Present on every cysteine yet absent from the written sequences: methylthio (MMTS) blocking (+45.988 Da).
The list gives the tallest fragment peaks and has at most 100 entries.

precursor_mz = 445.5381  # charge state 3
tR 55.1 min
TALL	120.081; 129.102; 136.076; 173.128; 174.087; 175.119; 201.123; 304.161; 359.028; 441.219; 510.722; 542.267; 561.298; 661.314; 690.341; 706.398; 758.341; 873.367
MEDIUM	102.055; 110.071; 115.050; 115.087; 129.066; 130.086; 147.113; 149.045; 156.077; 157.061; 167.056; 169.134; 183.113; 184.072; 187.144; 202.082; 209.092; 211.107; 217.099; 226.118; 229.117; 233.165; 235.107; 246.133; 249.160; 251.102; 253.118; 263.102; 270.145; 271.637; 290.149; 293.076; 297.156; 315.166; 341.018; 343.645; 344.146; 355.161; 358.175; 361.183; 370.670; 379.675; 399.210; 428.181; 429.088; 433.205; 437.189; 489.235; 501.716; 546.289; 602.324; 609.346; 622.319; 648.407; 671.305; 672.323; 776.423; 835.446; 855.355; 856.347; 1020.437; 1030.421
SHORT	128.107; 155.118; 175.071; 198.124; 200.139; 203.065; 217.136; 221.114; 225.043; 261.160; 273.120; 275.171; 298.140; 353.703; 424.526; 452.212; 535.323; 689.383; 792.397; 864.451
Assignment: NSLFDSETHER
How sure: firm
Elemental formula: C55H83N17O22
Mass error: +2.0 ppm
Share of listed intensity explained: 34%
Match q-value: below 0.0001
Species: Saccharomyces cerevisiae
Neutral mass: 1333.592 Da
Annotated peaks:
120.081	imm. F
175.119	y(1)
758.341	y(6)
873.367	y(7)
542.267	y(4)
510.722	y(8)++
174.087	a(2)
304.161	y(2)
441.219	y(3)
437.189	y(7)++
379.675	y(6)++
202.082	b(2)
1020.437	y(8)
671.305	y(5)
271.637	y(4)++
501.716	y(8)-H2O++
102.055	imm. E
297.156	b(3)-H2O
184.072	b(2)-H2O
428.181	y(7)-H2O++
855.355	y(7)-H2O
110.071	imm. H
315.166	b(3)
370.670	y(6)-H2O++
856.347	y(7)-NH3
221.114	y(3)++
298.140	b(3)-NH3

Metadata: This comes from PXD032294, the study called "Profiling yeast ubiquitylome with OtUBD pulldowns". The origin of the sample is Saccharomyces cerevisiae. Sample conditions: material: whole cell lysate, affinity pulldown eluate; medium: YPD; time: mid-exponential phase. Enzymatic digestion was performed using trypsin. The mass spectrometer used for acquisition was Q Exactive.